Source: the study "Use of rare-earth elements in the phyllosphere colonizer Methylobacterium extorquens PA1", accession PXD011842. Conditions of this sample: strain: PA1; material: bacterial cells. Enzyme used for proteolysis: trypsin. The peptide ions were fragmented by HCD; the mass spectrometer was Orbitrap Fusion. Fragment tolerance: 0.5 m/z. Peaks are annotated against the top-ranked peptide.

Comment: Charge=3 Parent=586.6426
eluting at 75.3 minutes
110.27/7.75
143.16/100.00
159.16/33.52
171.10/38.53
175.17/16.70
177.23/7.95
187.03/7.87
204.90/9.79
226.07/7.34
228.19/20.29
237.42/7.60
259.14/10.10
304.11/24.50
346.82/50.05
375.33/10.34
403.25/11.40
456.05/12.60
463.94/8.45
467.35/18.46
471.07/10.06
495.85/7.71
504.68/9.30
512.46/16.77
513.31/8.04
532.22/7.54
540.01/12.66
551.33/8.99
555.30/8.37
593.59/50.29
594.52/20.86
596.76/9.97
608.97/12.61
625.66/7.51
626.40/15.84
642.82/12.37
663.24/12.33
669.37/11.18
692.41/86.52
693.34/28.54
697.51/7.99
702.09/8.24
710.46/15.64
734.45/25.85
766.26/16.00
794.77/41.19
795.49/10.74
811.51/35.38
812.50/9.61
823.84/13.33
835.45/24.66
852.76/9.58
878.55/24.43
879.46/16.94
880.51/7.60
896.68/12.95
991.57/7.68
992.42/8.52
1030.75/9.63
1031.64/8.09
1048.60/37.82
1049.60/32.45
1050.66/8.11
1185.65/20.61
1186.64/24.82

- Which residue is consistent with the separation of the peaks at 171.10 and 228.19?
  They sit 57.09 apart, and that matches glycine (G) (residue mass 57.02).

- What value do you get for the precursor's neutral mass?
  1756.906 Da, which is the difference m/z − 1.00728 multiplied by 3.

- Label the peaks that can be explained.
  110.27 = H immonium, 143.16 = a2, 159.16 = W immonium, 171.10 = b2, 175.17 = y1, 228.19 = b3, 304.11 = y2, 346.82 = y5^2 or b7-18^2, 375.33 = b4 or b8-18^2, 467.35 = y3, 555.30 = b6-18, 593.59 = y9^2, 642.82 = y10^2, 692.41 = y5, 693.34 = y5 isotope, 710.46 = b7, 766.26 = y12^2, 794.77 = y13^2, 878.55 = y6, 879.46 = y6 isotope, 991.57 = y7, 1048.60 = y8, 1185.65 = y9

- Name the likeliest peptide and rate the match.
  GLGFVVHGLWPQYER
Probability correct: 99%
Other possibilities: none in contention

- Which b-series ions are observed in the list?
  b2, b3 and b7.